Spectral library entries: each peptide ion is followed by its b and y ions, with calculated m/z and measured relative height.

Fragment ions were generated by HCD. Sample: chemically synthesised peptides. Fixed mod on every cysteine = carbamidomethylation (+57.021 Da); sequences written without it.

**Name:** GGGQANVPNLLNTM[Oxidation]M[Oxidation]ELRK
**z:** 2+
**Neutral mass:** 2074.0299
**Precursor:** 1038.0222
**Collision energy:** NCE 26
mz|I(rel)|ion
1491.766|100|y12
584.279|80|b7
1054.502|24|y8
1021.543|15|b11
908.458|9|b10
746.387|9|y12++
300.130|8|b4
1167.586|8|y9
964.969|8|b18++
852.942|7|y14++
485.210|6|b6
1394.713|6|y11
795.921|6|y13++
303.214|5|y2
940.459|5|y7
END

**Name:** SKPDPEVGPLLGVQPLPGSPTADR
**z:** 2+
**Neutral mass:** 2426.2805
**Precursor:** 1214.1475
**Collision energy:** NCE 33
mz|I(rel)|ion
800.390|100|y8
1010.527|80|y10
1294.675|63|y13
1674.917|52|y17
428.214|47|b4
216.134|30|b2
175.119|30|y1
559.283|29|y5
1617.896|28|y16
1138.585|26|y11
1000.544|26|y20++
753.378|20|b7
1407.759|17|y14
1106.584|16|y22++
1237.654|11|y12
654.309|11|b6
1773.986|11|y18
1417.769|9|b14
810.399|8|b8
1289.710|7|b13
703.337|7|y7
1133.620|7|b11
646.315|7|y6
913.474|5|y9
1627.905|5|b16
809.452|5|y16++
290.146|5|y2
1020.536|4|b10
1520.843|4|y15
361.183|3|y3
313.187|3|b3
837.962|3|y17++
1190.642|3|b12
1170.632|3|y23++
462.231|2|y4
1903.028|1|y19
891.493|1|b18++
887.497|1|y18++
525.267|1|b5
1058.058|1|y21++
END

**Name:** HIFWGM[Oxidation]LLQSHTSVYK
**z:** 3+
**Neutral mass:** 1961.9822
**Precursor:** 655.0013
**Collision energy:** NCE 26
mz|I(rel)|ion
856.927|100|y14++
251.150|92|b2
949.474|49|y8
821.415|39|y7
901.439|37|b7
310.176|31|y2
147.113|30|y1
788.355|29|b6
394.681|23|b6++
913.469|23|y15++
1142.582|22|b9
1062.558|21|y9
641.319|16|b5
690.353|15|y12++
597.324|15|y5
734.364|13|b12++
734.383|13|y6
827.414|13|b14++
398.219|12|b3
531.783|11|y9++
1014.523|6|b8
496.277|5|y4
451.223|4|b7++
411.211|3|y7++
END

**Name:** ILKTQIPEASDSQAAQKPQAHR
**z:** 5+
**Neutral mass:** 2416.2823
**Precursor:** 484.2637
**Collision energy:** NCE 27
mz|I(rel)|ion
503.781|100|y9++
468.262|53|y8++
608.326|40|y5
227.175|25|b2
432.744|13|y7++
574.284|13|y16+++
567.810|11|y10++
611.326|7|y11++
368.714|7|y6++
475.239|7|y13+++
668.839|7|y12++
697.461|7|b6
736.421|6|y6
747.874|6|y14++
462.282|6|b8++
598.830|6|b11++
712.355|6|y13++
336.190|5|y9+++
175.119|5|y1
642.346|5|b12++
497.800|5|b9++
312.510|3|y8+++
383.215|2|y3
923.556|2|b8
312.178|2|y2
994.593|2|b9
END

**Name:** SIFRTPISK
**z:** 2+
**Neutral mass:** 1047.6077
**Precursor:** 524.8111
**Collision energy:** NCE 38
mz|I(rel)|ion
234.145|100|y2
605.341|81|b5
848.499|64|y7
147.113|57|y1
815.477|55|b7
504.293|38|b4
201.123|31|b2
702.393|17|b6
303.174|17|b5++
902.509|14|b8
351.700|14|b6++
701.430|14|y6
444.282|12|y4
545.329|6|y5
424.753|5|y7++
481.295|4|y8++
347.229|3|y3
348.192|3|b3
252.650|3|b4++
961.583|2|y8
451.758|1|b8++
408.242|1|b7++
END